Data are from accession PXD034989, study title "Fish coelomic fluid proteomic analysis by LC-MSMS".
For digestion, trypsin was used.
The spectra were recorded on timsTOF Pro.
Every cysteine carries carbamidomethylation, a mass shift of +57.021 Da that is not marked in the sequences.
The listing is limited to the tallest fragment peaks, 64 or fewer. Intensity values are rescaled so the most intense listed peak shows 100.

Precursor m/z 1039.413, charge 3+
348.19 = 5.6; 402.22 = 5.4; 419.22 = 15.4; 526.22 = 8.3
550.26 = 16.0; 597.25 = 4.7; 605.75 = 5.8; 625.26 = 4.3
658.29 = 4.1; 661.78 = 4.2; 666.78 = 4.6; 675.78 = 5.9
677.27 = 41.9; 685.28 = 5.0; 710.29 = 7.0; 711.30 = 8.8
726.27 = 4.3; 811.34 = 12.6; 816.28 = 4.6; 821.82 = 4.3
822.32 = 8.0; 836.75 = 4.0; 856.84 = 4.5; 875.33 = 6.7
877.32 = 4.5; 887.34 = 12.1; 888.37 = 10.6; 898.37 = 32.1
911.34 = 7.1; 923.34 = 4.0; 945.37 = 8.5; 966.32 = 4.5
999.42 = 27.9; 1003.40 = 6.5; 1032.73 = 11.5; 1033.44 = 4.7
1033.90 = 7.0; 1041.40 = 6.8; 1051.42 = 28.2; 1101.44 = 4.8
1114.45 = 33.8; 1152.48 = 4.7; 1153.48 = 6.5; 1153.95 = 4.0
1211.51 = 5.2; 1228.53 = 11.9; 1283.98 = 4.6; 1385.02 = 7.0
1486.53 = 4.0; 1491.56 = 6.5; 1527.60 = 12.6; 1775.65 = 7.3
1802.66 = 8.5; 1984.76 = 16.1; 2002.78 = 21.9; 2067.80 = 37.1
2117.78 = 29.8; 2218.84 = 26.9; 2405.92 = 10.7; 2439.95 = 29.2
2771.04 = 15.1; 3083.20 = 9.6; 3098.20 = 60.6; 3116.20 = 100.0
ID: KCICDPNYTGSACDCSLDTSTCMASNK (very high, 99%)
Modifications: only the fixed ones
Calculated monoisotopic mass: 3115.2120 Da
Matched intensity: 64%
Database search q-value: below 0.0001
Order not fixed by the main ion series: K1-I3, C4-D5, P6-N7, G10-A12, S16-L17, S25-K27
Ion assignments:
- y3+, 348.19
- b3+, 402.22
- y4+, 419.22
- b8++, 526.22
- y5+, 550.26
- y11-NH3++, 605.75
- b12-NH3++, 675.78
- b5+, 677.27
- y6+, 710.29
- y7+, 811.34
- b14++, 821.82
- b14++ iso1, 822.32
- y15++, 875.33
- b7+, 888.37
- y8+, 898.37
- y9+, 999.42
- b8-H2O+, 1033.44
- b8+, 1051.42
- y10+, 1114.45
- b9+, 1152.48
- b9+ iso1, 1153.48
- b22++, 1283.98
- b24++, 1385.02
- b13+, 1527.60
- b15+, 1802.66
- b17-H2O+, 1984.76
- b17+, 2002.78
- b18+, 2117.78
- b19+, 2218.84
- y22+, 2439.95
- prec+, 3116.20